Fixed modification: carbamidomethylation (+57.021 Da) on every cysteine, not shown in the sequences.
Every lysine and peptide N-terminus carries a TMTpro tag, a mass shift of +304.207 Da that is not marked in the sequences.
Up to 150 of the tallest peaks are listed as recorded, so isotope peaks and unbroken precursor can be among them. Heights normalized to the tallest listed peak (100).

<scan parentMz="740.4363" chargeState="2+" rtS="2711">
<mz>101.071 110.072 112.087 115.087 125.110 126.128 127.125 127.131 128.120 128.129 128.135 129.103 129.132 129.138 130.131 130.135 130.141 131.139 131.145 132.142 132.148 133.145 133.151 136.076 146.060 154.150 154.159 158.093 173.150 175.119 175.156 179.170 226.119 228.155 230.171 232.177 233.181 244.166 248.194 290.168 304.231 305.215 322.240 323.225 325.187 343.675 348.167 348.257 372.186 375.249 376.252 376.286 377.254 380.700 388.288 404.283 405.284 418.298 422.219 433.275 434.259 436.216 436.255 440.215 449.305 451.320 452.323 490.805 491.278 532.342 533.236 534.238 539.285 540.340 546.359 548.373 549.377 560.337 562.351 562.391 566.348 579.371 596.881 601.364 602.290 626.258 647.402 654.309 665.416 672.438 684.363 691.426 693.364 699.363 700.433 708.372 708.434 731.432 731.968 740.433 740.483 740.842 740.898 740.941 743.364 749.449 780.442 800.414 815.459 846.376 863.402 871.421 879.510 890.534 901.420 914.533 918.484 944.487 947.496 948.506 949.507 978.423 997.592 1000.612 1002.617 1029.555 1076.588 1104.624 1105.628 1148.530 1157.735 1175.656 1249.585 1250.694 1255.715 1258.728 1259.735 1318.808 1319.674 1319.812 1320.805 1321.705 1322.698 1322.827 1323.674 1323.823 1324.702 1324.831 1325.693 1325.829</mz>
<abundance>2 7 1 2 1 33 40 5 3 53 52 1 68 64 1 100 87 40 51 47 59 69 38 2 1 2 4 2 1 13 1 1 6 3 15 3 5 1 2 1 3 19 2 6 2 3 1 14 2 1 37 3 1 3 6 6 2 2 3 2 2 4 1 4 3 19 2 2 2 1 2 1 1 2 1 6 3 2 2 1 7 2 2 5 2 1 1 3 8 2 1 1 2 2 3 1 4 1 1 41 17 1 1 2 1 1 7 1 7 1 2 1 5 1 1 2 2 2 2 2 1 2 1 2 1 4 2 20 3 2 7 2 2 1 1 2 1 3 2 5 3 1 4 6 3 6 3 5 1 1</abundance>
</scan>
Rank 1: APQVDVDK, 99%
Modifications: only the fixed ones
Matched intensity: 78%
Cleavages seen: 6 of 7
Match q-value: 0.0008
Protein: Glycine--tRNA ligase (GARS1, P41250)
Protein's organism: Homo sapiens
Precursor neutral mass: 1478.858 Da
Peak assignments: 451.320 y1, 566.348 y2, 665.416 y3, 780.442 y4, 879.510 y5, 1104.624 y7, 376.252 b1, 601.364 b3, 700.433 b4, 815.459 b5, 914.533 b6, 1029.555 b7, 647.402 y3-H2O, 348.257 a1, 672.438 a4, 731.432 prec-H2O(2+), 740.433 prec(2+), 325.187 int PQV, 440.215 int PQVD, 539.285 int PQVDV, 654.309 int PQVDVD, 101.071 immonium Q, 305.215 tag ion, 126.128 tag reporter, 127.125 tag reporter, 127.131 tag reporter, 128.129 tag reporter, 128.135 tag reporter, 129.132 tag reporter, 129.138 tag reporter, 130.131 tag reporter, 130.135 tag reporter, 130.141 tag reporter, 131.139 tag reporter, 131.145 tag reporter, 132.142 tag reporter, 132.148 tag reporter, 133.145 tag reporter, 133.151 tag reporter, 377.254 b1+i, 452.323 y1+i, 1105.628 y7+i

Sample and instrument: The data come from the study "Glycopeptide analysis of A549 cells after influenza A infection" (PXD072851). Sample details: organism: Homo sapiens; influenza A virus; strain: A549; material: cells; fraction: F14. Proteins were cut into peptides with trypsin. The peptide ions were fragmented by HCD.